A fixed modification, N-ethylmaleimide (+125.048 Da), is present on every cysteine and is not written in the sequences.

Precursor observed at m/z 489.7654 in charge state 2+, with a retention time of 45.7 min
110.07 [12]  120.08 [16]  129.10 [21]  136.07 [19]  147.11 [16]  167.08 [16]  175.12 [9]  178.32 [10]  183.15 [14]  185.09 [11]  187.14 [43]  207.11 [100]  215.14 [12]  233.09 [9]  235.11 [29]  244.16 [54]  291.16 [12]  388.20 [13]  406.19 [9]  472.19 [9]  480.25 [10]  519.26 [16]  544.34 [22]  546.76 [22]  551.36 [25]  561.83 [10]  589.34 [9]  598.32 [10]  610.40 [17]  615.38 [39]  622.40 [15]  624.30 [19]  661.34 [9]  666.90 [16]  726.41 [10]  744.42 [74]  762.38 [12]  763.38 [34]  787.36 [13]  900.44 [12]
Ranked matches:
  SFEAGVGALK | 99%
Modifications: none; Theoretical neutral mass: 977.5182 Da; Intensity explained: 46%; Neutral mass: 977.516 Da; Cleavage: one end was not made by the enzyme; Residues the ladder does not order: S1-F2, V6-L9
Interpreted peaks:
110.07 [12][n/a]  120.08 [16][immonium F]  129.10 [21][y1-H2O]  136.07 [19][n/a]  147.11 [16][y1]  167.08 [16][n/a]  175.12 [9][n/a]  178.32 [10][n/a]  183.15 [14][n/a]  185.09 [11][n/a]  187.14 [43][n/a]  207.11 [100][a2]  215.14 [12][n/a]  233.09 [9][n/a]  235.11 [29][b2]  244.16 [54][y5^2+]  291.16 [12][n/a]  388.20 [13][n/a]  406.19 [9][n/a]  472.19 [9][n/a]  480.25 [10][n/a]  519.26 [16][n/a]  544.34 [22][y6]  546.76 [22][n/a]  551.36 [25][n/a]  561.83 [10][n/a]  589.34 [9][n/a]  598.32 [10][n/a]  610.40 [17][n/a]  615.38 [39][y7]  622.40 [15][n/a]  624.30 [19][n/a]  661.34 [9][n/a]  666.90 [16][n/a]  726.41 [10][y8-H2O]  744.42 [74][y8]  762.38 [12][n/a]  763.38 [34][n/a]  787.36 [13][n/a]  900.44 [12][n/a]

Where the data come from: The study covers Yarrowia lipolytica and Rhodotorula toruloides. Sample details: strain: IFO0880; material: cells; method: label-free data-dependent acquisition, Orbitrap Fusion Lumos. Cleavage enzyme: trypsin. The fragmentation method was HCD.